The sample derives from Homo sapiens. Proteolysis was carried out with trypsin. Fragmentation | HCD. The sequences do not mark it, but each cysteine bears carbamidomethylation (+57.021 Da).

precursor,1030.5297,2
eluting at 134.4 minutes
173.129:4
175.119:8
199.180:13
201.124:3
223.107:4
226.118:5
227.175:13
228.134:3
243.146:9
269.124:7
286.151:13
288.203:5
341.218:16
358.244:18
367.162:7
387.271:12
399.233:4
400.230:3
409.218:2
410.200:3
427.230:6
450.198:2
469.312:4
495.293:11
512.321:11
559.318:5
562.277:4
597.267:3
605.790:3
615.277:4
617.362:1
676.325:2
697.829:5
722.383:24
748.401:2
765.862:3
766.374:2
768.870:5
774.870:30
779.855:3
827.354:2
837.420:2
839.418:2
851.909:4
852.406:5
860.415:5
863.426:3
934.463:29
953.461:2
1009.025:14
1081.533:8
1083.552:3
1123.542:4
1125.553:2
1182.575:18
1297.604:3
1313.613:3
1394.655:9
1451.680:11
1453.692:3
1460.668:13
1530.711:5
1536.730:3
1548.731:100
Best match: LINK[Carbamyl]PGPDTFPDYGDVLR 0.90; else [Carbamyl]-LINKPGPDTFPDYGDVLR 0.10
Localization is not certain.
PTMs: carbamylation on K4
Molecular formula: C93H142N24O29
Calculated mass: 2059.0375 Da
Error: +3.6 ppm
Bonds covered: 14 of 17
Source protein: Death domain-associated protein 6 (DAXX, Q9UER7)
Location: 274-291
Order not fixed by the main ion series: P11-D12, G14-D15
Fragment matches (first sequence):
  1548.731 y14+
  774.870 y14++
  934.463 y8+
  722.383 y6+
  1182.575 y10+
  341.218 b3+
  286.151 int(NK[Carbamyl])
  199.180 a2+
  227.175 b2+
  387.271 y3+
  512.321 b4+
  495.293 b4-NH3+
  1451.680 y13+
  1394.655 y12+
  175.119 y1+
  1081.533 y9+
  367.162 int(PGPD)
  1530.711 y14-H2O+
  559.318 y5+
  852.406 y15-NH3++ iso1
  288.203 y2+
  860.415 y15++
  697.829 y12++
  399.233 int(INK[Carbamyl])
  615.277 int(PGPDTF)
  851.909 y15-NH3++
  765.862 y14-H2O++
  228.134 int(IN)
  1297.604 y11+